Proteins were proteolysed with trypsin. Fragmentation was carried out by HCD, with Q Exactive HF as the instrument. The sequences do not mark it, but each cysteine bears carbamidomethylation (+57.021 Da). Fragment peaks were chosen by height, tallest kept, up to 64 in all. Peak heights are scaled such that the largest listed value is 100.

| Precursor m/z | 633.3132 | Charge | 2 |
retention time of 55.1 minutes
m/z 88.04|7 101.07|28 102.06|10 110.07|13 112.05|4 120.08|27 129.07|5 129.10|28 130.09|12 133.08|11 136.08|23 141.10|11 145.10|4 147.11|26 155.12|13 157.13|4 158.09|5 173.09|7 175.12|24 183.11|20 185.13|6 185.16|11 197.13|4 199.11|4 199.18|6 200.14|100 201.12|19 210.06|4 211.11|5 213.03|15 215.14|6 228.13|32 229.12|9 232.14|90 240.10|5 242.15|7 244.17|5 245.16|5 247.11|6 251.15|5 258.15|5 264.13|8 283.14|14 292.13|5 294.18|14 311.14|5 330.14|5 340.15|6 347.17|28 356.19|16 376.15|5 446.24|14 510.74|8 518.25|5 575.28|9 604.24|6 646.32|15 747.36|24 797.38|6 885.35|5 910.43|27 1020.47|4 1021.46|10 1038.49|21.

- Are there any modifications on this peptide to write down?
  Yes, the peptide is modified: deamidation on N9.

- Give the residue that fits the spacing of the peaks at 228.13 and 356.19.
  The spacing comes out at 128.06. That corresponds to glutamine (Q), residue mass 128.06.

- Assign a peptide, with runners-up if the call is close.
  NIQYTAEVN[+0.9840]GR
Reliability: confident
Next best: -

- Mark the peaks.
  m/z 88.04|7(n/a) 101.07|28(Q immonium) 102.06|10(E immonium) 110.07|13(n/a) 112.05|4(n/a) 120.08|27(n/a) 129.07|5(n/a) 129.10|28(n/a) 130.09|12(n/a) 133.08|11(n/a) 136.08|23(Y immonium) 141.10|11(n/a) 145.10|4(internal-TA-CO) 147.11|26(n/a) 155.12|13(n/a) 157.13|4(n/a) 158.09|5(y1-NH3) 173.09|7(internal-TA) 175.12|24(y1) 183.11|20(n/a) 185.13|6(n/a) 185.16|11(n/a) 197.13|4(n/a) 199.11|4(n/a) 199.18|6(n/a) 200.14|100(a2) 201.12|19(internal-EV-CO) 210.06|4(n/a) 211.11|5(b2-NH3) 213.03|15(n/a) 215.14|6(n/a) 228.13|32(b2) 229.12|9(internal-EV) 232.14|90(y2) 240.10|5(n/a) 242.15|7(internal-IQ) 244.17|5(n/a) 245.16|5(n/a) 247.11|6(n/a) 251.15|5(n/a) 258.15|5(n/a) 264.13|8(internal-QY-CO) 283.14|14(n/a) 292.13|5(internal-QY) 294.18|14(n/a) 311.14|5(n/a) 330.14|5(y3-NH3) 340.15|6(n/a) 347.17|28(y3) 356.19|16(b3) 376.15|5(n/a) 446.24|14(y4) 510.74|8(y9-H2O++) 518.25|5(n/a) 575.28|9(y5) 604.24|6(n/a) 646.32|15(y6) 747.36|24(y7) 797.38|6(n/a) 885.35|5(n/a) 910.43|27(y8) 1020.47|4(y9-H2O) 1021.46|10(y9-NH3) 1038.49|21(y9).

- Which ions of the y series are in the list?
  y1, y2, y3, y4, y5, y6, y7, y8 and y9.

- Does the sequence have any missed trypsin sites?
  Missed sites: 0.

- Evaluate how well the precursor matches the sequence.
  Theoretical m/z = 633.3097, thus error = +5.6 ppm.

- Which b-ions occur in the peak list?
  b2 and b3.